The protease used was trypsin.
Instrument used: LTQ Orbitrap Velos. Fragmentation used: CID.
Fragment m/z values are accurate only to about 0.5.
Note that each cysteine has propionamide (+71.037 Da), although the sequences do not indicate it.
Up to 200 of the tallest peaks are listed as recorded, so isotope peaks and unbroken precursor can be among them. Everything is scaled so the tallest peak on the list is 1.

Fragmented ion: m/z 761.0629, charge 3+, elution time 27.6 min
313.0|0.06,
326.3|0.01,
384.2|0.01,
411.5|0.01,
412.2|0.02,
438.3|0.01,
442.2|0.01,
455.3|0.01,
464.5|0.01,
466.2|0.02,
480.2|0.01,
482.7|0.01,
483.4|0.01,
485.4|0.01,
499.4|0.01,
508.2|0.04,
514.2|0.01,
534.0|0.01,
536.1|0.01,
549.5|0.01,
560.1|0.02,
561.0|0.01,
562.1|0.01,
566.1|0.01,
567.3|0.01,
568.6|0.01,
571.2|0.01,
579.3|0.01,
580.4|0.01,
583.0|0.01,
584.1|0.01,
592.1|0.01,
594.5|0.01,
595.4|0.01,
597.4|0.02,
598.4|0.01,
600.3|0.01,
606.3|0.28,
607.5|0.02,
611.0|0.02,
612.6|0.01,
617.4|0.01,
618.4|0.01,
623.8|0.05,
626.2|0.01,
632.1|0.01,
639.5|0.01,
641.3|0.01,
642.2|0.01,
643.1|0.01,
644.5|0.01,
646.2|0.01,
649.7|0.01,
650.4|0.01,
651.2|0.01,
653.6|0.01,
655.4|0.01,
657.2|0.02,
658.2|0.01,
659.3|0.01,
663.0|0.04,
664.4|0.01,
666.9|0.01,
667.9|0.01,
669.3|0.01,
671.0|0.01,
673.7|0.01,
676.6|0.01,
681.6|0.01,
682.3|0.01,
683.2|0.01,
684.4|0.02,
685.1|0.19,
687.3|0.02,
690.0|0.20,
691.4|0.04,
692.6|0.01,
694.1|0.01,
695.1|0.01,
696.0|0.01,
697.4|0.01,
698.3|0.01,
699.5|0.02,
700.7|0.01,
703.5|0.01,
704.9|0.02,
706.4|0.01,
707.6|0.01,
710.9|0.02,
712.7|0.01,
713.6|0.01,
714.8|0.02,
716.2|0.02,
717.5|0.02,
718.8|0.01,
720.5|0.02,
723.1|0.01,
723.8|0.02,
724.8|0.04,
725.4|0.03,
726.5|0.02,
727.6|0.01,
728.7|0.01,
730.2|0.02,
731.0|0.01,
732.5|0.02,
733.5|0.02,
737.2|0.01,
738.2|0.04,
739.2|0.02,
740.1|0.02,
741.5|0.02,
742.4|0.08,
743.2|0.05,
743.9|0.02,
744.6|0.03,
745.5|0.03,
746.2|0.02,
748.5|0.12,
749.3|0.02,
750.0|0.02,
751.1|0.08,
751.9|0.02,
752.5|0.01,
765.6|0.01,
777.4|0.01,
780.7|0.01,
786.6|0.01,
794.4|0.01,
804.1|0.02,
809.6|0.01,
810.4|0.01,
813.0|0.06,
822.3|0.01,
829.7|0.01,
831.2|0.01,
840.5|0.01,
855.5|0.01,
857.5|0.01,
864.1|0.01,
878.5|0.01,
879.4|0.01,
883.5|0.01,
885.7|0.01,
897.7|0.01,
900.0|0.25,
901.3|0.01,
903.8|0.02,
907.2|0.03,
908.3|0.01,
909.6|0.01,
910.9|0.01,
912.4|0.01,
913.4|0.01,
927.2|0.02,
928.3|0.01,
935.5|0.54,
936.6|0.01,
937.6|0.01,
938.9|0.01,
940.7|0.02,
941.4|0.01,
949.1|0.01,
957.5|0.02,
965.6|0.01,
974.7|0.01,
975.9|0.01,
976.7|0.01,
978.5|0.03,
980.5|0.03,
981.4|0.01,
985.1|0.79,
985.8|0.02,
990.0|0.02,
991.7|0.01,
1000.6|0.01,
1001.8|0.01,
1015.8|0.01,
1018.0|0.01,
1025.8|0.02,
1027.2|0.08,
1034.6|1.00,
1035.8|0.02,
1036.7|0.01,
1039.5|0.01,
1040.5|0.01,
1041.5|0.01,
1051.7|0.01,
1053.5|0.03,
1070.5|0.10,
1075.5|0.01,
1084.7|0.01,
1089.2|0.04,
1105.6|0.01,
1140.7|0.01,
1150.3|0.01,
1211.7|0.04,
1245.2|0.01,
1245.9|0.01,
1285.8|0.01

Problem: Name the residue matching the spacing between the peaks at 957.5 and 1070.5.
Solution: The residue matching the gap of 113.0 is leucine or isoleucine (L/I), residue mass 113.1.

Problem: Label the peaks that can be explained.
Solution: 508.2: y8++; 1211.7: y10+ +PV; 606.3: y10++; 663.0: y11++ +L; 691.4: y12++ +G; 748.5: y13++ +N; 813.0: y14++ +E; 900.0: y15++ +C; 935.5: y16++ +A; 985.1: y17++ +V; 1034.6: y18++ +V; 690.0: y18+++; 313.0: b3+ +NVV; 657.2: b6+ +VAC; 957.5: b9+ +ENG; 1070.5: b10+ +L; 980.5: b18++; 658.2: b6+ 13C

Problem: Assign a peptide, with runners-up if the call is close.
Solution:
1. NVVVACENGLPVHLDQSIFR, secure

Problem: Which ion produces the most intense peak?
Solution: m/z 1034.6 corresponds to y18++, i.e. the last 18 residues (VVACENGLPVHLDQSIFR), charge 2+.

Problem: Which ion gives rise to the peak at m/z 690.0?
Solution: Peak at m/z 690.0, assigned y18+++: the last 18 residues (VVACENGLPVHLDQSIFR), charge 3+.